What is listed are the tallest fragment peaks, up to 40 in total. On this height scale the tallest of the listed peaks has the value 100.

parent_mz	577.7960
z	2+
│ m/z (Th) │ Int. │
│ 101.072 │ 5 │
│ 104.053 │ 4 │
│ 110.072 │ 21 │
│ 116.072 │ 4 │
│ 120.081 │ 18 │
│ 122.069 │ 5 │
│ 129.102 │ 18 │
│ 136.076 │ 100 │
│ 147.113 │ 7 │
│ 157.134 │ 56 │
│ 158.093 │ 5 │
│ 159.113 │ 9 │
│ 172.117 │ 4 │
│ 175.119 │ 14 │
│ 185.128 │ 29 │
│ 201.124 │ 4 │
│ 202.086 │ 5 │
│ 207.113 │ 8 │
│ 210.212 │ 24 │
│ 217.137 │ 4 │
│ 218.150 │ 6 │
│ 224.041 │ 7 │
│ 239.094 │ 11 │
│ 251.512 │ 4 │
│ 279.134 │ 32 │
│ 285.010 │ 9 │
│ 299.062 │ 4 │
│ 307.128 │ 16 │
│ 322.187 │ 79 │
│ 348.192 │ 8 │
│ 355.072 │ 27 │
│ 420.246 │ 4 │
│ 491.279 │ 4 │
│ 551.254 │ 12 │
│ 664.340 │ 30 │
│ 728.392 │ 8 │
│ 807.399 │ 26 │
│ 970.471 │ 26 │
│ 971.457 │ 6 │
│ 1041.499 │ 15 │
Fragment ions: 120.08 is Imm-F; 136.08 is Imm-Y; 157.13 is a2; 158.09 is y1-NH3; 175.12 is y1; 185.13 is b2; 279.13 is int(YE(me)-CO); 307.13 is int(YE(me)); 322.19 is y2; 348.19 is b3; 551.25 is y4; 664.34 is y5; 807.40 is y6; 970.47 is y7; 1041.50 is y8
Candidate: LAYE(me)INDFR, 0.90
Formula: C53H79N13O16; Calculated monoisotopic mass: 1153.5768 Da; Explained intensity: 69%; Source protein: Small ribosomal subunit protein bS6 (rpsF, P21468); Position in protein: 48-56; Precursor neutral mass: 1153.577 Da; Stretches of unproven order: N6-D7

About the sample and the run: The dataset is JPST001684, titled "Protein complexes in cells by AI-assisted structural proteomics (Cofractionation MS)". The sample is from Bacillus subtilis subsp. subtilis str. 168. The sample: strain: 168. Peptides were generated by digestion with trypsin. Instrument of acquisition: Q Exactive.